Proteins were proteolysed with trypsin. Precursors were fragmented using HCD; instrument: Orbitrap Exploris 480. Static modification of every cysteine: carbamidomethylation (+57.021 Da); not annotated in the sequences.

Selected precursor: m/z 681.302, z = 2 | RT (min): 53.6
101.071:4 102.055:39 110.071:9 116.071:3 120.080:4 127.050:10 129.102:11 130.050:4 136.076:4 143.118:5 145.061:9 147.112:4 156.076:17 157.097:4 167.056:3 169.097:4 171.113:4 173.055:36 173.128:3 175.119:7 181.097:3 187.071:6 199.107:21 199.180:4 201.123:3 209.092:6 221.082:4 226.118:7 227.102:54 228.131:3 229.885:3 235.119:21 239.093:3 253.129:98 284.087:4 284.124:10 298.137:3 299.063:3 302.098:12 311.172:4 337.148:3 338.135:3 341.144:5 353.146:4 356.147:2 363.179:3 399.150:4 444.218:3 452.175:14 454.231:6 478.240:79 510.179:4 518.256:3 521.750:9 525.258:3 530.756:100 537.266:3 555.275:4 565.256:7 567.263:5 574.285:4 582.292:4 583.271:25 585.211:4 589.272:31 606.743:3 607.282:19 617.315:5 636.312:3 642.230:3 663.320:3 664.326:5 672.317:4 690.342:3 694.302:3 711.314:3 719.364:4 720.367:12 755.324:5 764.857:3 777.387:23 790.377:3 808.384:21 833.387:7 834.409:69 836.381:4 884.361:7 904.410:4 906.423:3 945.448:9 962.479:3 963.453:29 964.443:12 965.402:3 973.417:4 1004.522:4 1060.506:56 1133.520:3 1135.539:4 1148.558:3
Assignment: GDEPEGGLEPQPH
Est. probability: 0.99
PTMs: none
Chemical formula: C57H84N16O23
Matched intensity: 76%
Bond coverage: 10 of 12
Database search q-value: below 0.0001
Precursor neutral mass: 1360.589 Da
Order not shown by the fragments: G1-D2, P10-Q11
Marked peaks: y_1 at 156.076 | y_2 at 253.129 | y_4 at 478.240 | y_5 at 607.282 | y_6 at 720.367 | y_7 at 777.387 | y_8 at 834.409 | y_9 at 963.453 | y_10 at 1060.506 | y_10++ at 530.756 | b_2 at 173.055 | b_3 at 302.098 | b_4 at 399.150 | b_6 at 585.211 | b_7 at 642.230 | b_8 at 755.324 | b_9 at 884.361 | y_2-H2O at 235.119 | y_3-H2O at 363.179 | y_5-H2O at 589.272 | y_9-H2O at 945.448 | y_10-H2O++ at 521.750 | b_3-H2O at 284.087 | b_5-H2O at 510.179 | a_2 at 145.061 | int(GL-CO) at 143.118 | int(GL) at 171.113 | int(EG) at 187.071 | int(EP-CO) at 199.107 | int(EP-H2O) at 209.092 | int(PQ) at 226.118 | int(EP) at 227.102 | int(PEG) at 284.124 | int(EPE-H2O) at 338.135 | int(PEGG) at 341.144 | int(EPE) at 356.147 | int(PEGGL) at 454.231 | int(PEGGLE) at 583.271 | imm. Q at 101.071 | imm. E at 102.055 | imm. H at 110.071